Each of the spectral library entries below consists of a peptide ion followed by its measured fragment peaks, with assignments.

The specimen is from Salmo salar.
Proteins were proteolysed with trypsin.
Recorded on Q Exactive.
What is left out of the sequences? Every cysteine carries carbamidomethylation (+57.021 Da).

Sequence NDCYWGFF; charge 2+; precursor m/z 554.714
155.099 14
159.091 27 imm(W)
166.086 100 y(1)+
177.112 30
184.073 18
230.077 11 b(2)+
276.065 8 internal-DC
296.106 19 internal-CY-CO
299.098 29
313.154 15 y(2)+
324.100 10 internal-CY
373.080 8 b(3)-NH3+
390.107 31 b(3)+
401.143 6
407.168 6 internal-YWG
456.149 4
462.163 11
473.176 5
492.149 2
510.181 5 internal-CYW
525.173 2
559.713 4
567.201 6 internal-CYWG
573.712 5
648.207 2
669.271 1
690.229 7
693.241 2
705.260 6
739.251 2 b(5)+
751.250 2
779.247 4 b(6)-NH3+
796.271 21 b(6)+
943.346 2 b(7)+
Confidence in the match: 98%

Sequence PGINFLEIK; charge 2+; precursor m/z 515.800
155.081 100 b(2)+
173.128 18
201.122 26
210.025 86
260.197 68 y(2)+
268.166 27 b(3)+
285.131 46
294.181 63
371.229 33 y(3)-H2O+
375.202 44 internal-INF
382.208 28 b(4)+
412.035 33
430.187 37
448.196 28
502.325 25 y(4)+
508.278 21
519.230 24
529.278 25 b(5)+
588.258 25
609.320 23
617.334 8
649.393 17 y(5)+
657.323 6
674.347 8
754.372 5 b(7)-NH3+
763.435 41 y(6)+
771.405 16 b(7)+
789.438 5
792.334 5
876.514 14 y(7)+
933.538 55 y(8)+
Confidence in the match: 99%

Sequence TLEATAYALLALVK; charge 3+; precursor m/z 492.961
176.020 22
178.053 37
184.073 70
187.144 37 a(2)+
210.025 33
212.040 100
237.061 24
247.169 21
256.005 22
284.123 9
296.031 18
298.211 36 internal-ALL
313.156 3
359.264 8 y(3)+
363.171 7
369.248 9 internal-ALLA
397.203 5 b(4)-H2O+
411.294 4 internal-LLAL
412.120 9
415.217 6 b(4)+
430.301 43 y(4)+
454.141 6
472.152 32
480.245 7
498.254 8 b(5)-H2O+
543.387 41 y(5)+
551.284 8
569.290 19 b(6)-H2O+
575.347 7
656.471 29 y(6)+
662.356 6
727.504 39 y(7)+
732.354 11 b(7)-H2O+
890.568 6 y(8)+
Confidence in the match: 99%

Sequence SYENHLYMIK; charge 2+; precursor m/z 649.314
175.119 6
184.073 100
210.025 20
223.107 55 a(2)+
251.103 10 b(2)+
260.197 10 y(2)+
277.154 5
295.110 4
310.175 6
343.234 6
363.140 4 internal-ENH-H2O
381.148 7 internal-ENH
391.238 6 y(3)+
402.167 18
420.177 98
476.227 2
494.234 4 internal-ENHL
515.319 7
528.254 4 internal-NHLY
554.302 11 y(4)+
591.800 7
603.251 9
613.197 8
631.212 27
657.293 7
667.383 7 y(5)+
699.308 3
716.337 6 a(6)+
727.305 4 b(6)-NH3+
744.328 14 b(6)+
772.377 2
788.340 4
804.443 5 y(6)+
825.462 6
879.401 4 a(7)+
890.378 5 b(7)-NH3+
899.554 3
907.396 16 b(7)+
918.480 4 y(7)+
959.429 1
1038.429 8 b(8)+
1047.526 4 y(8)+
1050.439 2
1084.533 4
1085.531 7
1086.464 7
1190.562 1
Confidence in the match: 99%

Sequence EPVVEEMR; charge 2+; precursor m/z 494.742
158.092 9 y(1)-NH3+
169.133 7
171.149 26
175.119 26 y(1)+
181.097 30
209.092 36 b(2)-H2O+
259.092 6 internal-EE
280.165 21
289.132 12 y(2)-NH3+
304.160 2
306.159 64 y(2)+
358.160 6 internal-VEE
379.234 11
400.166 4
407.226 2 b(4)-H2O+
417.191 6 y(3)-H2O+
435.201 39 y(3)+
503.312 1
506.244 1
529.209 1
546.235 17 y(4)-H2O+
550.267 2
564.244 100 y(4)+
605.309 2
627.284 1
645.300 4 y(5)-H2O+
648.555 1
663.312 92 y(5)+
710.295 4
719.358 5
762.381 52 y(6)+
818.424 3
857.367 1
889.456 2
Confidence in the match: 99%

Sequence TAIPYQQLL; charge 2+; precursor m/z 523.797
173.092 92 b(2)+
184.073 27
210.024 28
233.128 65
257.124 28
261.123 45
278.150 24
292.130 22
353.181 9
355.233 9 y(3)-H2O+
383.227 8 b(4)+
389.181 100
406.208 35
436.222 17
500.213 9
517.239 69
561.267 7
587.317 18
602.330 8
624.302 23
630.324 27
651.318 24
674.345 7 b(6)+
689.323 7
713.364 5
741.225 5
761.419 6 y(6)+
802.412 6 b(7)+
960.913 5
Confidence in the match: 99%